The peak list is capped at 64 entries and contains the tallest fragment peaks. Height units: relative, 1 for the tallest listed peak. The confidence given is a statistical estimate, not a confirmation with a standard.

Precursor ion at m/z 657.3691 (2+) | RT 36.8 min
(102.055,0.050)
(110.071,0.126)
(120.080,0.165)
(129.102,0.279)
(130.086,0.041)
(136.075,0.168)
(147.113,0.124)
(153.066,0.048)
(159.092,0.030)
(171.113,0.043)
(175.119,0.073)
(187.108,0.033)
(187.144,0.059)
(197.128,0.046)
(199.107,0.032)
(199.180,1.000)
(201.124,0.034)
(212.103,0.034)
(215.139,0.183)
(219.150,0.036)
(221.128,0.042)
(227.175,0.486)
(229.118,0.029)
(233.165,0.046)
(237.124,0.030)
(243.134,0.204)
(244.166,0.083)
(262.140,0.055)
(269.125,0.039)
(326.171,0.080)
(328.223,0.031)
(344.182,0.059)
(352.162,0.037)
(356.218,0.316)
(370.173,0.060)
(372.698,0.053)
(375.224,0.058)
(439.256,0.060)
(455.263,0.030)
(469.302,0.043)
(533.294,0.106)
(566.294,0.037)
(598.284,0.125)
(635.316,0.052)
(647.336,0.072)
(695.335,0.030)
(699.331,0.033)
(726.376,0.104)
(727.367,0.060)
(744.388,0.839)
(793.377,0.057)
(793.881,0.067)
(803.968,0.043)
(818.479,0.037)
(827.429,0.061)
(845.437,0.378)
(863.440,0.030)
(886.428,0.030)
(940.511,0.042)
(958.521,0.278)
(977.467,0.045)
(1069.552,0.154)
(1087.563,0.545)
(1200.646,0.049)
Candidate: IIELTPNGTIDK
Confidence: firm
Modifications: none; Formula: C58H100N14O20; Monoisotopic mass: 1312.7238 Da; Explained intensity: 81%; Cleavages seen: 10 of 11
Fragment matches:
a2	199.180
y7	744.388
y10	1087.563
b2	227.175
y8	845.437
b3	356.218
y1-H2O	129.102
y9	958.521
IE internal	243.134
LT internal	215.139
y10-H2O	1069.552
PNGTID internal	598.284
y1	147.113
y5	533.294
y7-H2O	726.376
ELT-H2O internal	326.171
y6	647.336
y8-H2O	827.429
TPNG internal	370.173
y7-NH3	727.367
ELT internal	344.182
LT-CO internal	187.144
y3	375.224
y2	262.140
y7(2+)	372.698
Imm-E	102.055
y11	1200.646
LT-H2O internal	197.128
TP-CO internal	171.113
b4	469.302
y9-H2O	940.511
y1-NH3	130.086
PNG internal	269.125
PN internal	212.103
ID-CO internal	201.124
TP internal	199.107
a3	328.223
ID internal	229.118

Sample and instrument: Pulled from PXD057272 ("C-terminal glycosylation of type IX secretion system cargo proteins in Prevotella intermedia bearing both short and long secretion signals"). The sample analysed here came from Prevotella intermedia ATCC 25611 = DSM 20706. Sample conditions: strain: ATCC 25611; medium: brain-heart infusion and tryptic soy broth with hemin, vitamin K and cysteine; time: 24 h growth. The digesting enzyme was trypsin. Run on Orbitrap Fusion Lumos.